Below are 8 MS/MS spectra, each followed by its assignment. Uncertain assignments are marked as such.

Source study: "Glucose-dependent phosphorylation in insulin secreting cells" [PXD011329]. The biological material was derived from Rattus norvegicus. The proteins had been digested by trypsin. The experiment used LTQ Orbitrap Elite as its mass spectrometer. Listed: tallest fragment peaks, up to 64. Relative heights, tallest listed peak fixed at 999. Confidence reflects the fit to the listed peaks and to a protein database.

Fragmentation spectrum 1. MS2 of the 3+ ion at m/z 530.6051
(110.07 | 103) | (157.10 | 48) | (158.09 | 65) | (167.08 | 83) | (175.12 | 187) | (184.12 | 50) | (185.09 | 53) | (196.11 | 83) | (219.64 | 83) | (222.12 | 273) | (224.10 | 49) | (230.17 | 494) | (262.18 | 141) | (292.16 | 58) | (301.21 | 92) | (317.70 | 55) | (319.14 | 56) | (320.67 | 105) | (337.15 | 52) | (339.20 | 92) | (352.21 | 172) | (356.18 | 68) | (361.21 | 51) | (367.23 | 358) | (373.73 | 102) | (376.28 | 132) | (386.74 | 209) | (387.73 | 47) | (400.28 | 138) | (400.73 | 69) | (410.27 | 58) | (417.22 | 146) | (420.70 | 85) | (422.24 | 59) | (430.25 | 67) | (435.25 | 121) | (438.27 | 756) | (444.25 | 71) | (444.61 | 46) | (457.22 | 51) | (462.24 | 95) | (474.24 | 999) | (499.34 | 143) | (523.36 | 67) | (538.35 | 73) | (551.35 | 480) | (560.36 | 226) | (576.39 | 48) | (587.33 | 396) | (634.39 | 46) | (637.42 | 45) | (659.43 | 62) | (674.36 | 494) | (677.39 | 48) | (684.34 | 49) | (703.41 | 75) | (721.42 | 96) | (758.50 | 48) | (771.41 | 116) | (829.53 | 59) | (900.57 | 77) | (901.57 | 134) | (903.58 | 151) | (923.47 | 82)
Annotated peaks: 175.12 y(1) +R | 417.22 y(4) +GQG | 474.24 y(5) +G | 587.33 y(6) +L | 674.36 y(7) +S | 771.41 y(8) +P | 367.23 b(1) +[TMT6plex]-H | 184.12 b(1)++ | 438.27 b(2) +A | 219.64 b(2)++ | 551.35 b(3) +L | 158.09 y(1)-NH3 | 457.22 y(5)-NH3 | 634.39 b(4)-H3PO4 | 317.70 b(4)-H3PO4++ | 721.42 b(5)-H3PO4 | 361.21 b(5)-H3PO4++ | 410.27 a(2) | 523.36 a(3) | 157.10 int(SP-CO) | 167.08 int(SP-H2O) | 185.09 int(SP) | 110.07 imm(H) | 230.17 whole tag
Best match: [TMT6plex]-HALT[Phospho]SPSLGGQGR [0.50]; alternatively [TMT6plex]-HALTS[Phospho]PSLGGQGR [0.50]
The fragments leave the site open.

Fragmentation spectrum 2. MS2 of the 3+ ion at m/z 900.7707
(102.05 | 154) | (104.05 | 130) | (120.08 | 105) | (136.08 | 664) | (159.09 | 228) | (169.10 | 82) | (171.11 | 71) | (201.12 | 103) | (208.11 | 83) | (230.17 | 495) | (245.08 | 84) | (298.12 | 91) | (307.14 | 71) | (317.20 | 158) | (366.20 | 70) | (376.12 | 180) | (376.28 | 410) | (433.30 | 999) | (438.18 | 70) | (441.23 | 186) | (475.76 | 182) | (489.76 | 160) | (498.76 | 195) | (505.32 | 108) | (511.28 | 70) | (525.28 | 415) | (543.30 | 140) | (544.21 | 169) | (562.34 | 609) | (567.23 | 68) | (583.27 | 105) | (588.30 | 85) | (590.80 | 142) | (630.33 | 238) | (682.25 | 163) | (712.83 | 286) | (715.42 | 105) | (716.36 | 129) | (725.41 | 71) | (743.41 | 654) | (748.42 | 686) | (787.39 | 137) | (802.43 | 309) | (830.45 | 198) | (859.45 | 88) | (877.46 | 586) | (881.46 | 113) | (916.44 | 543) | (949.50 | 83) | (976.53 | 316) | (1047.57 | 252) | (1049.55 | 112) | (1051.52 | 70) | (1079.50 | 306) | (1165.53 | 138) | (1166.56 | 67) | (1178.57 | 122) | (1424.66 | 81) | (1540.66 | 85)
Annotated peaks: 376.28 y(1) +K[TMT6plex] | 433.30 y(2) +G | 562.34 y(3) +E | 748.42 y(4) +W | 877.46 y(5) +E | 976.53 y(6) +V | 1047.57 y(7) +A | 1079.50 y(17)++ | 317.20 b(1) +[TMT6plex]-S | 543.30 b(3) +PE | 630.33 b(4) +S | 743.41 b(5) +L | 830.45 b(6) +S | 1165.53 b(9) +S[Phospho]PA | 366.20 y(4)-NH3++ | 859.45 y(5)-H2O | 725.41 b(5)-H2O | 715.42 a(5) | 169.10 int(PA) | 171.11 int(AV) | 201.12 int(SL) | 245.08 int(ED) | 376.12 int(MED) | 544.21 int(PAMED) | 102.05 imm(E) | 104.05 imm(M) | 159.09 imm(W) | 230.17 whole tag
Best match: [TMT6plex]-SPESLSS[Phospho]PAMEDLAVEWEGK[TMT6plex] [0.99]
Residues the ladder does not order: P2-E3, S7-A9, M10-L13

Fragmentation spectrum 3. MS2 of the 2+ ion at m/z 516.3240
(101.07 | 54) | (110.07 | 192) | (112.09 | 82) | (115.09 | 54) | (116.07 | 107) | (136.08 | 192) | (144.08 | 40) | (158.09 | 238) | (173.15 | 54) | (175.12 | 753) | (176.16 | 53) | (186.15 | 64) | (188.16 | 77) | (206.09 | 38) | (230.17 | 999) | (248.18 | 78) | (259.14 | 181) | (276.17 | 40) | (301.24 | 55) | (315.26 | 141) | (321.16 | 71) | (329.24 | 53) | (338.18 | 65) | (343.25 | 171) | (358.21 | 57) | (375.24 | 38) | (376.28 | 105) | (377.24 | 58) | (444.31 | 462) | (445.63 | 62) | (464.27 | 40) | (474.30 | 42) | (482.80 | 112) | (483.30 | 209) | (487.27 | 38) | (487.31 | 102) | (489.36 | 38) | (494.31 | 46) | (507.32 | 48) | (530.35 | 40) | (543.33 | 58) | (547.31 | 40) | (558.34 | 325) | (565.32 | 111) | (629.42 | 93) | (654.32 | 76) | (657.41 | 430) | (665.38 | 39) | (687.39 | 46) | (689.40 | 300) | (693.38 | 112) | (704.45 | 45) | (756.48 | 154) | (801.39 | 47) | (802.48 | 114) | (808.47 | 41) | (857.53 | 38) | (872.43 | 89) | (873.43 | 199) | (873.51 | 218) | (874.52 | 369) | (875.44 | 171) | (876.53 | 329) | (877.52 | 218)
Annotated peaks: 175.12 y(1) +R | 276.17 y(2) +T | 375.24 y(3) +V | 474.30 y(4) +V | 689.40 y(7) +GSA | 343.25 b(1) +[TMT6plex]-L | 487.31 b(3) +GS | 558.34 b(4) +A | 657.41 b(5) +V | 756.48 b(6) +V | 857.53 b(7) +T | 158.09 y(1)-NH3 | 259.14 y(2)-NH3 | 358.21 y(3)-NH3 | 315.26 a(1) | 530.35 a(4) | 629.42 a(5) | 507.32 precursor-H2O++ | 112.09 imm(R-NH3) | 230.17 whole tag
Best match: [TMT6plex]-LGSAVVTR [0.99]
Residues the ladder does not order: G2-S3

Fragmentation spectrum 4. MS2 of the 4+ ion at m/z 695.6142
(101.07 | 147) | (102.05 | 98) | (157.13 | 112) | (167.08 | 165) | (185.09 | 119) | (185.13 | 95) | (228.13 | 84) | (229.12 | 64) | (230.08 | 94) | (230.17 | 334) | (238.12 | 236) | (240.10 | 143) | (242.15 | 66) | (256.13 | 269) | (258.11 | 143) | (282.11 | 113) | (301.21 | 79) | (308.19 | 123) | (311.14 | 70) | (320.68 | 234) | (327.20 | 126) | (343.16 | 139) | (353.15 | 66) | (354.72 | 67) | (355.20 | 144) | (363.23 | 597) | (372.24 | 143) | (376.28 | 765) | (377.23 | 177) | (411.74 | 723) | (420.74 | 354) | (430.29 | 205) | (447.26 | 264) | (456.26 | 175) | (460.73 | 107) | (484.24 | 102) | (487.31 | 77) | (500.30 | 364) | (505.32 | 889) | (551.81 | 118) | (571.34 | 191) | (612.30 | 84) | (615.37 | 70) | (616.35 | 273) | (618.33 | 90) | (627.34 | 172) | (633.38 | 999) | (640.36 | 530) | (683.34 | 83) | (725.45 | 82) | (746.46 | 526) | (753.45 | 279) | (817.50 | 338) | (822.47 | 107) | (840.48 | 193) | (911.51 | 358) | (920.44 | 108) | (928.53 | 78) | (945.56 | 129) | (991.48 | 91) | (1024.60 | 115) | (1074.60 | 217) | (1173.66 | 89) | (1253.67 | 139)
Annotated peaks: 376.28 y(1) +K[TMT6plex] | 505.32 y(2) +E | 633.38 y(3) +Q | 746.46 y(4) +L | 817.50 y(5) +A | 945.56 y(6) +Q | 1074.60 y(7) +E | 1173.66 y(8) +V | 301.21 b(1) +[TMT6plex]-A | 372.24 b(2) +A | 500.30 b(3) +Q | 571.34 b(4) +A | 487.31 y(2)-H2O | 615.37 y(3)-H2O | 616.35 y(3)-NH3 | 308.19 y(3)-H2O++ | 928.53 y(6)-NH3 | 640.36 b(5)-H3PO4 | 753.45 b(6)-H3PO4 | 840.48 b(7)-H3PO4 | 920.44 b(7)-H2O | 911.51 b(8)-H3PO4 | 991.48 b(8)-H2O | 1024.60 b(9)-H3PO4 | 1253.67 b(11)-H3PO4 | 157.13 int(AL-CO) | 167.08 int(PS-H2O) | 185.09 int(PS) | 185.13 int(AL) | 228.13 int(LN) | 229.12 int(VE) | 230.08 int(ND) | 238.12 int(PSA-H2O) | 240.10 int(EQ-H2O) | 242.15 int(LQ) | 256.13 int(PSA) | 258.11 int(EQ) | 343.16 int(LND) | 355.20 int(PSAV) | 484.24 int(PSAVE) | 612.30 int(PSAVEQ) | 101.07 imm(Q) | 102.05 imm(E) | 230.17 whole tag
Best match: [TMT6plex]-AAQAS[Phospho]LSALNDPSAVEQALQEK[TMT6plex] [0.99]
Residues the ladder does not order: S5-A14

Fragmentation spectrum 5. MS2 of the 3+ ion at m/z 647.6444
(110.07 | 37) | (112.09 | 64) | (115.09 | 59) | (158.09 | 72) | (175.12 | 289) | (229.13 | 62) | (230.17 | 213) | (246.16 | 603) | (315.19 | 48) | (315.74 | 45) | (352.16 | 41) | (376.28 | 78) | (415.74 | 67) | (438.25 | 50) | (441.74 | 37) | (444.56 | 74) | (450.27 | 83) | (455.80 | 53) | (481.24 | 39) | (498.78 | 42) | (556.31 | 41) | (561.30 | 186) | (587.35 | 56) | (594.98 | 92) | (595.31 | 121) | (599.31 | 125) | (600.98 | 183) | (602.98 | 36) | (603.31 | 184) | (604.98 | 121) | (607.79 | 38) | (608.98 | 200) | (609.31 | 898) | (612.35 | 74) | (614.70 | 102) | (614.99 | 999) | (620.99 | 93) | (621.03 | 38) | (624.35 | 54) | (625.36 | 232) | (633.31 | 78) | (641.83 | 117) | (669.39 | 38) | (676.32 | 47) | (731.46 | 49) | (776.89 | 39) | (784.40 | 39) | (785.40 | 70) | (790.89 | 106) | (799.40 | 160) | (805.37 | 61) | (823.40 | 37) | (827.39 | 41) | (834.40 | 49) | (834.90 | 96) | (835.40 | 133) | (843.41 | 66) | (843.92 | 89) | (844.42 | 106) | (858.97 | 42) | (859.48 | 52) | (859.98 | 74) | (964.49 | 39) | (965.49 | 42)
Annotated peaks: 175.12 y(1) +R | 246.16 y(2) +A | 561.30 y(5) +SVE | 676.32 y(6) +D | 805.37 y(7) +E | 481.24 y(8)++ +R | 315.19 b(3)++ +[TMT6plex]-GWR | 158.09 y(1)-NH3 | 229.13 y(2)-NH3 | 607.79 y(11)-H3PO4++ | 612.35 b(3)-NH3 | 441.74 b(6)-H3PO4++ | 641.83 b(9)-H3PO4++ | 799.40 b(12)-H3PO4++ | 614.99 precursor-H3PO4+++ | 112.09 imm(R-NH3) | 230.17 whole tag
Best match: [TMT6plex]-GWRPSS[Phospho]REDSVEAR [0.70]; alternatively [TMT6plex]-GWRPS[Phospho]SREDSVEAR [0.30]
The fragments leave the site open.

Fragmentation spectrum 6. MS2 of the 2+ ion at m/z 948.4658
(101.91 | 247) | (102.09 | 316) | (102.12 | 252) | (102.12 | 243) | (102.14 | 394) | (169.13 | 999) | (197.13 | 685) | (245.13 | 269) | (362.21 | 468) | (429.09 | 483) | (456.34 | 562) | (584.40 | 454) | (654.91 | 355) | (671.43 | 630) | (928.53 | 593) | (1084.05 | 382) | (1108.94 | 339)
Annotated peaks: 362.21 y(3) +PVF | 456.34 b(2) +[TMT6plex]-LL | 584.40 b(3) +Q | 671.43 b(4) +S
Best match: [TMT6plex]-LLQSPC[Carbamidomethyl]PFC[Carbamidomethyl]DSPVF [0.90]
Residues the ladder does not order: L1-L2, P5-S11, P12-F14

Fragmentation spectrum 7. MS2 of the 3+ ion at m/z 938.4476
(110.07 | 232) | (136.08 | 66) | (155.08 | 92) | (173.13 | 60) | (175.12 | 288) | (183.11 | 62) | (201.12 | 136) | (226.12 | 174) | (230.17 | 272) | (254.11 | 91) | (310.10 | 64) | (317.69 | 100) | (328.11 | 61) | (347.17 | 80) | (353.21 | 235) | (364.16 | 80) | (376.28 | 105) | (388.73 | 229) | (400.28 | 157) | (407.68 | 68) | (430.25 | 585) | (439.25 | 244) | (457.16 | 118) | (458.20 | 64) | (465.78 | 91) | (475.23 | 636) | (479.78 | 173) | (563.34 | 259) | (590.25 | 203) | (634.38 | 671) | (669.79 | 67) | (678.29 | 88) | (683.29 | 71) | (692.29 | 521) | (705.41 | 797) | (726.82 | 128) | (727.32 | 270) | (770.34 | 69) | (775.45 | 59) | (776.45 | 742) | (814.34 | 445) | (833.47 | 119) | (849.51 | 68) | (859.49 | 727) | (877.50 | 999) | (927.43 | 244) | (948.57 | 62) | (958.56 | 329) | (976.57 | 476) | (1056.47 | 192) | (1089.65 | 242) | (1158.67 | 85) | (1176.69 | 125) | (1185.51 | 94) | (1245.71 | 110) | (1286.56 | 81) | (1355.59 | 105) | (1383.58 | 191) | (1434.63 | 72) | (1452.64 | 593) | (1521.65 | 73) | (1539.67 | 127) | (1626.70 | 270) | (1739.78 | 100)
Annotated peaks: 175.12 y(1) +R | 347.17 y(3) +GD | 475.23 y(4) +Q | 590.25 y(5) +D | 727.32 y(6) +H | 364.16 y(6)++ | 814.34 y(7) +S | 407.68 y(7)++ | 927.43 y(8) +L | 1056.47 y(9) +E | 1185.51 y(10) +E | 1286.56 y(11) +T | 400.28 b(2) +[TMT6plex]-GL | 563.34 b(3) +Y | 634.38 b(4) +A | 705.41 b(5) +A | 776.45 b(6) +A | 877.50 b(7) +T | 976.57 b(8) +V | 1089.65 b(9) +I | 1176.69 b(10) +S | 458.20 y(4)-NH3 | 1355.59 y(12)-H3PO4 | 678.29 y(12)-H3PO4++ | 1452.64 y(13)-H3PO4 | 726.82 y(13)-H3PO4++ | 1539.67 y(14)-H3PO4 | 770.34 y(14)-H3PO4++ | 1626.70 y(15)-H3PO4 | 1739.78 y(16)-H3PO4 | 859.49 b(7)-H2O | 958.56 b(8)-H2O | 1158.67 b(10)-H2O | 1245.71 b(11)-H2O | 849.51 a(7) | 948.57 a(8) | 173.13 int(TV-CO) | 183.11 int(TV-H2O) | 201.12 int(TV) | 110.07 imm(H) | 136.08 imm(Y) | 230.17 whole tag
Best match: [TMT6plex]-GLYAAATVISSPS[Phospho]TEELSHDQGDR [0.90]; alternatively [TMT6plex]-GLYAAATVISSPST[Phospho]EELSHDQGDR [0.05]
The fragments leave the site open.
Residues the ladder does not order: G1-L2, S11-S13, G22-D23

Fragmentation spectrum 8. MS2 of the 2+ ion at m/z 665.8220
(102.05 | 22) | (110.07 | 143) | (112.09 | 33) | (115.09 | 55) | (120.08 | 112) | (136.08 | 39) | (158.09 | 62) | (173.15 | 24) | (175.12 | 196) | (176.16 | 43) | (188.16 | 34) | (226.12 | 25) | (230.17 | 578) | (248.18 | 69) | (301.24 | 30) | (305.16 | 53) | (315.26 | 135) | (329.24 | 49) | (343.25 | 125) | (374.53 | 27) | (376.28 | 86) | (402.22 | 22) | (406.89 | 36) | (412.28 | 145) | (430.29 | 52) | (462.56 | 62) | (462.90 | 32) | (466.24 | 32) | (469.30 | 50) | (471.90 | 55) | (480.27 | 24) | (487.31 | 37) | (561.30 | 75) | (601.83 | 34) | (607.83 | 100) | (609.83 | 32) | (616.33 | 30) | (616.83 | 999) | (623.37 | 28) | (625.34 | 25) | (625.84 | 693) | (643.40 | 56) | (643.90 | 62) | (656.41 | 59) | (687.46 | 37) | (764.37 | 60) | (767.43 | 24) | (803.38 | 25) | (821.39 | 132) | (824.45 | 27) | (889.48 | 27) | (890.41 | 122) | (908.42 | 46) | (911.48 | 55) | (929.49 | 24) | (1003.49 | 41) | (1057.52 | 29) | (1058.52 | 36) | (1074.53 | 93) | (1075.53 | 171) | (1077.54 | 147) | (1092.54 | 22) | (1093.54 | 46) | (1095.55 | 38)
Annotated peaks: 175.12 y(1) +R | 466.24 y(4) +GSF | 764.37 y(8) | 821.39 y(9) +G | 343.25 b(1) +[TMT6plex]-L | 158.09 y(1)-NH3 | 305.16 y(2)-NH3 | 803.38 y(9)-H2O | 890.41 y(10)-H3PO4 | 412.28 b(2)-H3PO4 | 469.30 b(3)-H3PO4 | 623.37 b(5)-H3PO4 | 767.43 b(7)-H3PO4 | 824.45 b(8)-H3PO4 | 911.48 b(9)-H3PO4 | 315.26 a(1) | 616.83 precursor-H3PO4++ | 112.09 imm(R-NH3) | 120.08 imm(F) | 230.17 whole tag
Best match: [TMT6plex]-LS[Phospho]GPGGSGSFR [0.98]
Residues the ladder does not order: P4-S7, G8-F10